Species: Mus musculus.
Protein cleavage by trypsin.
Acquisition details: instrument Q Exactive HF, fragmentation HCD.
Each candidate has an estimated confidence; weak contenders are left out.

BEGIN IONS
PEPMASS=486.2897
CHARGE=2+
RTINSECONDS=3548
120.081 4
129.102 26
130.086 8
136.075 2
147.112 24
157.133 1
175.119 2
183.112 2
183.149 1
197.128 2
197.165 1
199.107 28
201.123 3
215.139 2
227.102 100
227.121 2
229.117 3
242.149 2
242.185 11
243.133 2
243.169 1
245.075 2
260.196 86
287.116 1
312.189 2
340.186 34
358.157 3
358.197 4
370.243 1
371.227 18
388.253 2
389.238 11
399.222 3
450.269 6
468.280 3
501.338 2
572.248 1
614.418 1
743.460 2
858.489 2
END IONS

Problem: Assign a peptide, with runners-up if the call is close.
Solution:
* LDELLQLK, 0.99

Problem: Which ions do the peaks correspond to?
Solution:
- 147.112: y1
- 260.196: y2
- 388.253: y3
- 501.338: y4
- 614.418: y5
- 743.460: y6
- 858.489: y7
- 229.117: b2
- 358.157: b3
- 129.102: y1-H2O
- 130.086: y1-NH3
- 242.185: y2-H2O
- 243.169: y2-NH3
- 370.243: y3-H2O
- 371.227: y3-NH3
- 201.123: a2

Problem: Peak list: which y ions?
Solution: y1, y2, y3, y4, y5, y6 and y7.

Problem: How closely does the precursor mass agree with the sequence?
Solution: The deviation from the calculated m/z of 486.2922 is -5.2 ppm.